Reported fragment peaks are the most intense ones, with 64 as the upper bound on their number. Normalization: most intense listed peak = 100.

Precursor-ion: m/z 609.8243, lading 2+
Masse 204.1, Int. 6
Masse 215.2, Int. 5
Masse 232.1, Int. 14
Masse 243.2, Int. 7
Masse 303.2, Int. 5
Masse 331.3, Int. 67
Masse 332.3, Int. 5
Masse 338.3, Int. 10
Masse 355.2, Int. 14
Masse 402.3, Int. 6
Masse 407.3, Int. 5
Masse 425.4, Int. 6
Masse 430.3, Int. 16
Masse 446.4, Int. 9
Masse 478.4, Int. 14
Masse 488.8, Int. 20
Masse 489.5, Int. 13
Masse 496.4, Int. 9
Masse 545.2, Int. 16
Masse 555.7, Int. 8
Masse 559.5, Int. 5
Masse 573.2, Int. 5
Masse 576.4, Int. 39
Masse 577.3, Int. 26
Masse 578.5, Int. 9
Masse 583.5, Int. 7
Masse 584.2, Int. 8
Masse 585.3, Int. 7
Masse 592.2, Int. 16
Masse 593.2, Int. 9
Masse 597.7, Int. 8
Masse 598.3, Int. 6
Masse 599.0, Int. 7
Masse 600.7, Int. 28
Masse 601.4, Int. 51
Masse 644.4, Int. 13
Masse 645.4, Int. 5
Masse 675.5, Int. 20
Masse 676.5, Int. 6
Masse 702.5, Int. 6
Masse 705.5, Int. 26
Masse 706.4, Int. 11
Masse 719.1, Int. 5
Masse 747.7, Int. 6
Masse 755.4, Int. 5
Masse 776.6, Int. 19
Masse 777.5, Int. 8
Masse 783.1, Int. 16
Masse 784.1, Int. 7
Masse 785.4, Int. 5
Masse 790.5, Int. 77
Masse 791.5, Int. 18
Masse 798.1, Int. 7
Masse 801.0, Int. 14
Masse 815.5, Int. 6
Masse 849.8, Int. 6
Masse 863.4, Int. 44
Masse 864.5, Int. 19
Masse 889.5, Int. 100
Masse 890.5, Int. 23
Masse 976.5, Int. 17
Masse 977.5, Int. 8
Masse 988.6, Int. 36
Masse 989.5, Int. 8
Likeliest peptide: EIISAQMDLAK
Est. probability: 99%
Theoretical neutral mass: 1217.6326 Da | Share of listed intensity explained: 35% | Cleavages seen: 7 of 10 | Measured neutral mass: 1217.634 Da | Order not fixed by the main ion series: E1-I2, L9-K11
Interpreted peaks:
mz,ion
215.2,a2
243.2,b2
331.3,y3
338.3,b3-H2O
425.4,b4-H2O
446.4,y4
488.8,y9^2+
496.4,b5-H2O
559.5,y5-H2O
577.3,y5
578.5,y5 isotope
600.7,precursor-H2O^2+
705.5,y6
706.4,y6 isotope
755.4,b7-H2O
776.6,y7
777.5,y7 isotope
863.4,y8
864.5,y8 isotope
976.5,y9
977.5,y9 isotope

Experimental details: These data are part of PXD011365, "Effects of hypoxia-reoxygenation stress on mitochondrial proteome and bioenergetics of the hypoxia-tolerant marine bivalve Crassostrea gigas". This one is from Magallana gigas. Conditions of this sample: material: gill mitochondria; extract: phosphoprotein-enriched mitochondrial proteins. The proteins had been digested by trypsin. Fragment tolerance: 0.5 m/z.